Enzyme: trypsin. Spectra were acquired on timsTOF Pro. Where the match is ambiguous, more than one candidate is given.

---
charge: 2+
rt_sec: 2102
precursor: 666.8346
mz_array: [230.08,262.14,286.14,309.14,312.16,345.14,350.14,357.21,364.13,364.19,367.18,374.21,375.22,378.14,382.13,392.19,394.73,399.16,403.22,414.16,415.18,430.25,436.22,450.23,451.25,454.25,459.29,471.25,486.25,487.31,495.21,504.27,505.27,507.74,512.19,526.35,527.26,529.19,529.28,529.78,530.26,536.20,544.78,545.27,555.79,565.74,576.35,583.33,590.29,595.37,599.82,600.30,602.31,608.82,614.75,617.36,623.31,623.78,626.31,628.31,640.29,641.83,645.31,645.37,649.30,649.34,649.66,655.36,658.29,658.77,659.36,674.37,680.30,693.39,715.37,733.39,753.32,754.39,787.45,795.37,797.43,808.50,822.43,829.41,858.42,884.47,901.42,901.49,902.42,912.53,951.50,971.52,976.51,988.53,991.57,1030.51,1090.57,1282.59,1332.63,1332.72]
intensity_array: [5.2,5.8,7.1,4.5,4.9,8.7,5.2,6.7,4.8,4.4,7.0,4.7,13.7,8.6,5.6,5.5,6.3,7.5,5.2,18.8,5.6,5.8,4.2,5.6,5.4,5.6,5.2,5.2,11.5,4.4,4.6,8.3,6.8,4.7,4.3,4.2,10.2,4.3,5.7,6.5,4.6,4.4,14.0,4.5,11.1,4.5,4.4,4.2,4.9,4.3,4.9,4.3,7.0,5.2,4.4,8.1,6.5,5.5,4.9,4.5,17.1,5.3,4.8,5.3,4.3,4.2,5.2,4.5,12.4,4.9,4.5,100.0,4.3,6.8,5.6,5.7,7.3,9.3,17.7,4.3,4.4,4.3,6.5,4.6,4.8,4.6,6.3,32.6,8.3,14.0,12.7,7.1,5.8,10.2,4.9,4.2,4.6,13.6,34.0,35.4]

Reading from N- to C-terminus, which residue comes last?
Lysine (K).

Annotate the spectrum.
{"375.22": "y3", "504.27": "y4", "617.36": "y5", "674.37": "y6", "787.45": "y7", "901.49": "y8", "451.25": "y8++", "988.53": "y9", "602.31": "y12++", "345.14": "b4", "829.41": "b9", "357.21": "y3-H2O", "486.25": "y4-H2O", "884.47": "y8-NH3", "971.52": "y9-NH3", "414.16": "b5-H2O", "529.19": "b6-NH3", "471.25": "internal LEEV"}

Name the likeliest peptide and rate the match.
EGGTSNIGLEEVK
Assignment confidence: 0.99
Alternatives: none close